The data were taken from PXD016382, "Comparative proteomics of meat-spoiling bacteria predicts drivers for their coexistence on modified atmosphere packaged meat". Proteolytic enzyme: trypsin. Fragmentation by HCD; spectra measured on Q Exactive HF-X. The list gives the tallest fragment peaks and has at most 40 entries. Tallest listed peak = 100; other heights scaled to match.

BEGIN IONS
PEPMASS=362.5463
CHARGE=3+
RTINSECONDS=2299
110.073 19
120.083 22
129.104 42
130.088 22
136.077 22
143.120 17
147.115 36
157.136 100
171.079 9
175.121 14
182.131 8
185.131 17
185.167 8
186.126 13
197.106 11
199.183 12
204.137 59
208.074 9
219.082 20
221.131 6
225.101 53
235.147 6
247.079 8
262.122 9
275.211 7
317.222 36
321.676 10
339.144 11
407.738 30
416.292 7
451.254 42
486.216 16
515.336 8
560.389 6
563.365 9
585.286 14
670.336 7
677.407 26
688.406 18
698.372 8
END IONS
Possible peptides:
1. AISHNFVLGK (confidence 0.99)
Modified residues: none | Elemental formula: C50H80N14O13 | Precursor error: +13.0 ppm | Share of listed intensity explained: 74% | Backbone bonds with an ion: 8 of 9 | From protein: Ribonuclease HIII (rnhC, A0AB35FXJ4) | Protein's organism: Leuconostoc gelidum | Observed mass: 1084.617 Da | Order not shown by the fragments: A1-I2
What each peak is:
mz,ion
110.073,imm(H)
120.083,imm(F)
129.104,y1-H2O+
130.088,y1-NH3+
147.115,y1+
157.136,a2+
185.131,b2+
186.126,y2-H2O+
197.106,int(SH-CO)
204.137,y2+
225.101,int(SH)
262.122,int(NF)
317.222,y3+
339.144,int(SHN)
407.738,y7++
416.292,y4+
451.254,y8++
486.216,int(SHNF)
563.365,y5+
670.336,b6+
677.407,y6+